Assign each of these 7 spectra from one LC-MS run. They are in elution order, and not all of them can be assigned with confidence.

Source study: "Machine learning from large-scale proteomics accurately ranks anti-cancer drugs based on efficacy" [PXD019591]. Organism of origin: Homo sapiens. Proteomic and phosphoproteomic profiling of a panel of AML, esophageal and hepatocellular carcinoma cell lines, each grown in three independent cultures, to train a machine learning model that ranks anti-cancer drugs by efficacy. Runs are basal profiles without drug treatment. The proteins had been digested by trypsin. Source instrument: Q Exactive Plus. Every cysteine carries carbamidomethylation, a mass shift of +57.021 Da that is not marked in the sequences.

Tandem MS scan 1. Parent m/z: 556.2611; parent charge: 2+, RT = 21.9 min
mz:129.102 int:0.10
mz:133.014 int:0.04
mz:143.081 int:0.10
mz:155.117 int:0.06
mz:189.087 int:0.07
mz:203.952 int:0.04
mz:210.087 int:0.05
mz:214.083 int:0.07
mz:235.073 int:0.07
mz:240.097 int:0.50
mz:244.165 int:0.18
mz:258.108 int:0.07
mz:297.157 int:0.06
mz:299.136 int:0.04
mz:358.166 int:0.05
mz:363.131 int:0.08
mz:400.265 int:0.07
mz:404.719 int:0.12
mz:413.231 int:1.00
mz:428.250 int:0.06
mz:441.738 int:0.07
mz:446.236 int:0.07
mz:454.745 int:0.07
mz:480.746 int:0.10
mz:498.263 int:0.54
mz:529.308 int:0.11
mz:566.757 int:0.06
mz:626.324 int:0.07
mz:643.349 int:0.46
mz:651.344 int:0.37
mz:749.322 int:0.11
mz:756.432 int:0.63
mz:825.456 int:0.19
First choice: STS[Phospho]LNERPK [99%]
Interpreted peaks: {"y2": 244.17, "y3": 400.27, "y4": 529.31, "y5": 643.35, "y6": 756.43, "b2": 189.09, "y1-H2O": 129.10, "y5-NH3": 626.32, "y7-H3PO4": 825.46, "y7-H3PO4²⁺": 413.23, "b3-H3PO4": 258.11}

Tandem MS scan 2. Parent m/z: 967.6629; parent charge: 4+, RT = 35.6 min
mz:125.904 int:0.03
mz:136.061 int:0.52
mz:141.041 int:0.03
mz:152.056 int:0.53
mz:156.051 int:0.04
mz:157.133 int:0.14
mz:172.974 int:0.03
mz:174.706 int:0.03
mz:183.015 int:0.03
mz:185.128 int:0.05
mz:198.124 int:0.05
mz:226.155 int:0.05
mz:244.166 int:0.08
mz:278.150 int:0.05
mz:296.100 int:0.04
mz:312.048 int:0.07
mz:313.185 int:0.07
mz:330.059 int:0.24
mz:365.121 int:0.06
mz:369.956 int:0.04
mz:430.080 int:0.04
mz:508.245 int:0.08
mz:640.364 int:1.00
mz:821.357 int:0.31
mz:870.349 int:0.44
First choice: ALQADS[Phospho]PHSSSGMSEVHSPGEHSGQSQGPPT[Phospho]PPTTPK [15%] or ALQADSPHSSSGMSEVHS[Phospho]PGEHSGQSQGPPT[Phospho]PPTTPK [15%]
The peaks do not settle the modification site.
Interpreted peaks for the leading candidate: {"y2": 244.17, "y6": 640.36, "y9²⁺": 508.25, "b2": 185.13, "b3": 313.19, "y2-H2O": 226.16, "a2": 157.13}

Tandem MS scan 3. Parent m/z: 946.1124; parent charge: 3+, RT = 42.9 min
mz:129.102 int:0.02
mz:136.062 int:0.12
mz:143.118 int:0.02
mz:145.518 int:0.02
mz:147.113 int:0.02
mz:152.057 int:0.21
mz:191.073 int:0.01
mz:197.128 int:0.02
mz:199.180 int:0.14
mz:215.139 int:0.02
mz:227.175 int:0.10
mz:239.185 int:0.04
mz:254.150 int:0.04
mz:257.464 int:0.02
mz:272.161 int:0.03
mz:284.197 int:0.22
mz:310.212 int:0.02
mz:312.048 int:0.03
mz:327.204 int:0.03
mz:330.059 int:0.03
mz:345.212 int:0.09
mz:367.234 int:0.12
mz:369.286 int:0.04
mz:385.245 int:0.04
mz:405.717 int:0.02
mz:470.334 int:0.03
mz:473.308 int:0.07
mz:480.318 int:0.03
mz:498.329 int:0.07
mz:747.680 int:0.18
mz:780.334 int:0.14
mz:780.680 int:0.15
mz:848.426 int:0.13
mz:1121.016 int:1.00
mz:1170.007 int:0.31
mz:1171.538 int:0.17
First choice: LLGLTPPEGGAGDRSEEEASS[Phospho]TEKPTK [30%] or LLGLTPPEGGAGDRSEEEAS[Phospho]STEKPTK [30%] or LLGLTPPEGGAGDRS[Phospho]EEEASSTEKPTK [20%] or LLGLTPPEGGAGDRSEEEASST[Phospho]EKPTK [15%]
The peaks do not settle the modification site.
Interpreted peaks for the leading candidate: {"y1": 147.11, "y3": 345.21, "y4": 473.31, "y22²⁺": 1170.01, "b2": 227.18, "b3": 284.20, "b5": 498.33, "y1-H2O": 129.10, "y3-H2O": 327.20, "y22-H3PO4²⁺": 1121.02, "y23-H3PO4²⁺": 1171.54, "b5-H2O": 480.32, "a2": 199.18, "a5": 470.33, "internal-LT-H2O": 197.13, "internal-LT": 215.14, "internal-GLT-H2O": 254.15, "internal-GLT": 272.16, "internal-LGLT": 385.25}

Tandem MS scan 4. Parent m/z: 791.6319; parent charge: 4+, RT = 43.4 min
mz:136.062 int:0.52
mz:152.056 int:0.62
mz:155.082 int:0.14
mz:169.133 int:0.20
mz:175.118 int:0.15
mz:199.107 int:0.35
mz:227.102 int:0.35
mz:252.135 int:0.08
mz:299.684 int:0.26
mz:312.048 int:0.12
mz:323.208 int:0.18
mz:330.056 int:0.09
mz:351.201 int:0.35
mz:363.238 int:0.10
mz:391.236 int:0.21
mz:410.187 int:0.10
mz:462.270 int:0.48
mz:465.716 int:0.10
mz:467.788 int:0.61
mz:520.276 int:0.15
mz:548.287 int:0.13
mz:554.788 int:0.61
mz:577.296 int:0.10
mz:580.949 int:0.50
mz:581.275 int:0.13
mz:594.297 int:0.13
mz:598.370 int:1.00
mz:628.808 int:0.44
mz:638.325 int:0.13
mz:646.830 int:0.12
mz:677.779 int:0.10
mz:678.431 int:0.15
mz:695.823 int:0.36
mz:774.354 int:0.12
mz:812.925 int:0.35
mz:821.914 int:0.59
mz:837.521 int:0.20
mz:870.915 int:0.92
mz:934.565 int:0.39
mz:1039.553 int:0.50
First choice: YGGSVGSQPPPVAPEPGPVPSS[Phospho]PSQEPPTKR [60%]
Interpreted peaks: {"y1": 175.12, "y5": 598.37, "y5²⁺": 299.68, "y9": 1039.55, "y9²⁺": 520.28, "y12²⁺": 695.82, "y16²⁺": 870.92, "y16³⁺": 580.95, "y10-H3PO4²⁺": 554.79, "y12-H3PO4²⁺": 646.83, "internal-PGP": 252.14, "internal-PGPV": 351.20, "internal-PPPV": 391.24, "internal-PPPVA": 462.27, "internal-PEPGPV": 577.30}

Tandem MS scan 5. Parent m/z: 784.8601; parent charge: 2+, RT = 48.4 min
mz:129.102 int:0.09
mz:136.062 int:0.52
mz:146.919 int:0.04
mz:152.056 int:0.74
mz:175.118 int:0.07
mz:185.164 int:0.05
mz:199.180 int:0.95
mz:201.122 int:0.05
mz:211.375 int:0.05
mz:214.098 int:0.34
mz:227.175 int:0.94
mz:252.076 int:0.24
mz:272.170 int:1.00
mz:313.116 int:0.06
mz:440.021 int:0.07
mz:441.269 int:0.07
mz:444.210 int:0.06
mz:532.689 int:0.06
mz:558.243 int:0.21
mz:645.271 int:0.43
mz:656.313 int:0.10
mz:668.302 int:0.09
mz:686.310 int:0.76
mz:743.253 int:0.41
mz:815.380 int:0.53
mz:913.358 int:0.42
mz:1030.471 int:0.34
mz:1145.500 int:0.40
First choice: LLVDSQGLSGCS[Phospho]PR [99%]
Interpreted peaks: {"y1": 175.12, "y2": 272.17, "y6": 743.25, "y8": 913.36, "b2": 227.18, "b4": 441.27, "y5-H3PO4": 558.24, "y6-H3PO4": 645.27, "y8-H3PO4": 815.38, "y10-H3PO4": 1030.47, "y11-H3PO4": 1145.50, "a2": 199.18, "internal-LS": 201.12}

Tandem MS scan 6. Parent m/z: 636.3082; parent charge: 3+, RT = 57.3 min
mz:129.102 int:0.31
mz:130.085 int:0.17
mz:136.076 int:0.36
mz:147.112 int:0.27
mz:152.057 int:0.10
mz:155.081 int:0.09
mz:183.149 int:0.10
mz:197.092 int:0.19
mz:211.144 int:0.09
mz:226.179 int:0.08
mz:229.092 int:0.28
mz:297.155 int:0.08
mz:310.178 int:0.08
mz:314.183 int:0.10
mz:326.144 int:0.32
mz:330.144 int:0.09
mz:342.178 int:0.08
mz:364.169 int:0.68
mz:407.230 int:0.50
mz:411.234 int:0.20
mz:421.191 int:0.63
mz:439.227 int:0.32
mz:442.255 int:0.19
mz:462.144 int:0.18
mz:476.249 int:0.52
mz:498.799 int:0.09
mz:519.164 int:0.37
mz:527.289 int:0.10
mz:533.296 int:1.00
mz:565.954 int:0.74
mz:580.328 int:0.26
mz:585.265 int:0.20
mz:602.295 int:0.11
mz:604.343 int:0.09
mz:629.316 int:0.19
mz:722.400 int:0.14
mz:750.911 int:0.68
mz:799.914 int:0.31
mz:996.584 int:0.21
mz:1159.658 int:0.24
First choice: IPGGNIYIS[Phospho]PLKS[Phospho]PYK [70%] or IPGGNIY[Phospho]ISPLKS[Phospho]PYK [25%]
The peaks do not settle the modification site.
Interpreted peaks for the leading candidate: {"y1": 147.11, "y2": 310.18, "y3": 407.23, "b2": 211.14, "b5": 439.23, "y1-H2O": 129.10, "y1-NH3": 130.09, "y4-H3PO4": 476.25, "y5-H3PO4": 604.34, "y10-H3PO4²⁺": 629.32, "y14-H3PO4²⁺": 799.91, "a2": 183.15, "a5": 411.23, "internal-GGN": 229.09, "internal-PGGN": 326.14, "internal-GGNI": 342.18, "internal-PGGNIY": 602.30, "Imm-Y": 136.08}

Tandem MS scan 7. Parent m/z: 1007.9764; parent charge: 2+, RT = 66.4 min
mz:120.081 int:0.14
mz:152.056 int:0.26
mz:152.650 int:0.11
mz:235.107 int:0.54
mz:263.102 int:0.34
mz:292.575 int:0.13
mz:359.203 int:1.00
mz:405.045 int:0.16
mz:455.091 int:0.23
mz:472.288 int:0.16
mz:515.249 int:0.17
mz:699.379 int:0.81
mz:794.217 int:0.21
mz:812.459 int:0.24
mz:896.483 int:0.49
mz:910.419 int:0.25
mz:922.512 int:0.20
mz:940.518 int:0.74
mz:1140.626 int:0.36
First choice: DFLSNEASLGAIGTS[Phospho]LPSR [55%] or DFLSNEASLGAIGT[Phospho]SLPSR [35%]
The peaks do not settle the modification site.
Interpreted peaks for the leading candidate: {"y3": 359.20, "y4": 472.29, "b2": 263.10, "y7-H3PO4": 699.38, "y8-H3PO4": 812.46, "y10-H3PO4": 940.52, "y12-H3PO4": 1140.63, "a2": 235.11, "Imm-F": 120.08}